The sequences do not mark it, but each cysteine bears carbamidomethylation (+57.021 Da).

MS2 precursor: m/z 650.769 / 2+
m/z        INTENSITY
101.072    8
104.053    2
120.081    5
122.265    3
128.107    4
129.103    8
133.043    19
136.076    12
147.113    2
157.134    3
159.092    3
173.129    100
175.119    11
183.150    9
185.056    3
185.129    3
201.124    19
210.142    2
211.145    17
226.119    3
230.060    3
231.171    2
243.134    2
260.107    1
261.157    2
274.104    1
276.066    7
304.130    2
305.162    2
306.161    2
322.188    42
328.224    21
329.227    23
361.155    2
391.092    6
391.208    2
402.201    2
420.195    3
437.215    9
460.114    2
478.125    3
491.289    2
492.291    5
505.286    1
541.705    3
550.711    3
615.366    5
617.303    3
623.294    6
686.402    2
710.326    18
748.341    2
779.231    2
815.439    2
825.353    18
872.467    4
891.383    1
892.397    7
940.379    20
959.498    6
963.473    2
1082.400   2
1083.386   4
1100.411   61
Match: TVCDDSWDFR, 99%
Modifications: only the fixed ones | Monoisotopic mass: 1299.5190 Da | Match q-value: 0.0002 | Order not fixed by the main ion series: T1-V2
Interpreted peaks: 175.119: y1, 322.188: y2, 437.215: y3, 623.294: y4, 710.326: y5, 825.353: y6, 940.379: y7, 1100.411: y8, 550.711: y8^2, 201.124: b2, 361.155: b3, 305.162: y2-NH3, 1082.400: y8-H2O, 1083.386: y8-NH3, 541.705: y8-H2O^2, 173.129: a2, 260.107: internal-VC, 276.066: internal-CD, 391.092: internal-CDD, 478.125: internal-CDDS, 120.081: immonium F, 133.043: immonium C(cam), 159.092: immonium W

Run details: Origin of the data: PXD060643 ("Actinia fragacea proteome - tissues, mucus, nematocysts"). The specimen is from Actinia fragacea. The protease here was trypsin. Spectra were recorded on Q Exactive HF using HCD fragmentation.